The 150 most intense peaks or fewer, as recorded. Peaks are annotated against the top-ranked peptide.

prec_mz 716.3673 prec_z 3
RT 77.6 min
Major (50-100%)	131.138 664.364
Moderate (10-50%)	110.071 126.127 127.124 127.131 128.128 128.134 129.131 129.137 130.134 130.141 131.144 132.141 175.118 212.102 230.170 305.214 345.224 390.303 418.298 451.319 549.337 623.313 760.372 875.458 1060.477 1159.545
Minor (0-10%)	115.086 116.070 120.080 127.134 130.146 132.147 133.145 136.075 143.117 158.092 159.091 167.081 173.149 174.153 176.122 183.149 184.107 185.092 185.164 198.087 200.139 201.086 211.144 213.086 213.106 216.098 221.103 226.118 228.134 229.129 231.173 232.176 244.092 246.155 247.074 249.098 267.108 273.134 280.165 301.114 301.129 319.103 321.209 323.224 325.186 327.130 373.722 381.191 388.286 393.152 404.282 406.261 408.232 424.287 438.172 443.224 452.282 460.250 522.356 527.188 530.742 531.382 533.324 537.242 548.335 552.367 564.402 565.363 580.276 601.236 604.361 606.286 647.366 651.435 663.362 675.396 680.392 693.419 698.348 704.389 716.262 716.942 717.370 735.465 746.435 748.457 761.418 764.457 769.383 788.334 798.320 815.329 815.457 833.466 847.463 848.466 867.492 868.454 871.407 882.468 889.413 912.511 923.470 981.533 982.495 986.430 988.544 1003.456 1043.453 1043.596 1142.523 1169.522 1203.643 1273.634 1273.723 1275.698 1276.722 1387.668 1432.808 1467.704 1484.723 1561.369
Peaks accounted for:
175.118 y1 +R
246.155 y2 +A
345.224 y3 +V
460.250 y4 +D
623.313 y5 +Y
760.372 y6 +H
889.413 y7 +E
1003.456 y8 +N
1060.477 y9 +G
530.742 y9(2+)
1159.545 y10 +V
580.276 y10(2+)
418.298 b1 +(+304.21)-I
549.337 b2 +M
664.364 b3 +D
761.418 b4 +P
875.458 b5 +N
988.544 b6 +I
158.092 y1-17
229.129 y2-17
443.224 y4-17
606.286 y5-17
871.407 y7-18
986.430 y8-17
1043.453 y9-17
1142.523 y10-17
390.303 a1
847.463 a5
184.107 PN-28 internal
185.092 DP-28 internal
200.139 NI-28 internal
212.102 PN internal
213.086 DP internal
216.098 NE-28 internal
228.134 NI internal
244.092 NE internal
247.074 MD internal
249.098 EH-18 internal
267.108 EH internal
273.134 HY-28 internal
301.114 GNE internal
301.129 HY internal
325.186 PNI internal
327.130 DPN internal
438.172 GNEH internal
110.071 immonium H
136.075 immonium Y
305.214 tag ion
126.127 tag reporter
127.124 tag reporter
127.131 tag reporter
127.134 tag reporter
128.128 tag reporter
128.134 tag reporter
129.131 tag reporter
129.137 tag reporter
130.134 tag reporter
130.141 tag reporter
130.146 tag reporter
131.138 tag reporter
131.144 tag reporter
132.141 tag reporter
132.147 tag reporter
133.145 tag reporter
176.122 y1+i
213.106 PN internal+i
ID: (+304.21)-IMDPNIVGNEHYDVAR (confidence 99%)
Modifications: a TMTpro tag on the N-terminus | Chemical formula: C87[13C]7H148N24[15N]2O29S | Calculated mass: 2146.0802 Da | Intensity explained: 80% | Backbone bonds with an ion: 15 of 15 | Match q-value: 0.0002 | Protein's organism: Mus musculus
Probable co-eluting peptide: (+304.21)-VEAAASPIAEAAANQK(+304.21)/3 at m/z 717.08, with y1 451.319, b2 533.324, b3 604.361, b4 675.396, y3 693.419, b5 746.435, y4 764.457, b6 833.466, b8 1043.596

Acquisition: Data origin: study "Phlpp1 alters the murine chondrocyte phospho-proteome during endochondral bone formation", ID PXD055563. Organism of origin: Mus musculus. Experimental condition: material: chondrocytes; extract: total protein (unenriched); fraction: 01. The proteins underwent trypsin digestion. Spectra were acquired on Orbitrap Fusion Lumos.